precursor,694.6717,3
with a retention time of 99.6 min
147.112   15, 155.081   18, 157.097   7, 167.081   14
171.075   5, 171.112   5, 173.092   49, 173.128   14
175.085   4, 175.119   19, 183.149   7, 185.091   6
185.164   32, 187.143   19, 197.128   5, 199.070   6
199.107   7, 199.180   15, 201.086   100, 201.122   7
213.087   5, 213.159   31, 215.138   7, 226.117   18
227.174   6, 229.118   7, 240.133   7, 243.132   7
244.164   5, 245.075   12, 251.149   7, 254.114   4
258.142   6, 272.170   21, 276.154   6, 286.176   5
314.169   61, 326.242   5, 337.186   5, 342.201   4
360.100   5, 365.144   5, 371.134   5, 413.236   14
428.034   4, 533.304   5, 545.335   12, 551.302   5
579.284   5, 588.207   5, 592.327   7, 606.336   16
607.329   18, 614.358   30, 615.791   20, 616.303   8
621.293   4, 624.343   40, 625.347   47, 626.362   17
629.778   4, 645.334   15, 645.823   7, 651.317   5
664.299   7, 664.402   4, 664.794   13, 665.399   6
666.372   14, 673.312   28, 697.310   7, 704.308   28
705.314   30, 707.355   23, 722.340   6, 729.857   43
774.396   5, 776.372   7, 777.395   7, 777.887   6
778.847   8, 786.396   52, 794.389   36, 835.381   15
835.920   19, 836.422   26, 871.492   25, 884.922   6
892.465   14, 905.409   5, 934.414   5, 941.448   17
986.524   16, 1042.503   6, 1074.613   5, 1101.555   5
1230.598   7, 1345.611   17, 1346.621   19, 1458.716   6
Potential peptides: {"AELVLIDEDDEKS[Phospho]LREK": "confident, 99%"}
Mods: phosphorylation on S13
Monoisotopic mass: 2080.9929 Da
Error: +0.2 ppm
Share of listed intensity explained: 55%
Bond coverage: 8 of 16
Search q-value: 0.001
Residues the ladder does not order: A1-E2, I6-D7, E8-S13, L14-R15
Assignments: 201.086 -> b2; 314.169 -> b3; 786.396 -> y13-H3PO4^2+; 173.092 -> a2; 729.857 -> y12-H3PO4^2+; 185.164 -> internal LV-CO; 213.159 -> internal LV; 614.358 -> y5-H3PO4; 673.312 -> y11-H3PO4^2+; 836.422 -> y14-H3PO4^2+ iso1; 871.492 -> y7-H3PO4; 615.791 -> y10-H3PO4^2+; 835.920 -> y14-H3PO4^2+; 1346.621 -> y11-H3PO4 iso1; 941.448 -> y15^2+; 1345.611 -> y11-H3PO4; 986.524 -> y8-H3PO4; 835.381 -> y13^2+; 199.180 -> internal LI-CO; 147.112 -> y1; 413.236 -> b4; 892.465 -> y15-H3PO4^2+; 664.794 -> y10^2+; 245.075 -> internal DE; 545.335 -> y4; 778.847 -> y12^2+; 215.138 -> internal EL-CO; 243.132 -> internal EL; 229.118 -> internal ID; 1230.598 -> y10-H3PO4; 201.122 -> internal ID-CO; 1458.716 -> y12-H3PO4; 884.922 -> y14^2+; 276.154 -> y2; 227.174 -> internal LI; 258.142 -> y2-H2O; 286.176 -> a3; 1101.555 -> y9-H3PO4; 326.242 -> internal LVL; 360.100 -> internal DED; 342.201 -> internal ELV

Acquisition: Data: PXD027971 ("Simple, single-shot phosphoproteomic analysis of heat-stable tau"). Organisms in this study: Macaca mulatta and Rattus norvegicus. Experimental condition: material: dorsolateral prefrontal cortex; time: 25.3 years of age; age group: aged; extract: heat-stable fraction, TiO2 phosphopeptide enrichment. Enzyme used for proteolysis: trypsin. Tandem mass spectra were obtained on Q Exactive.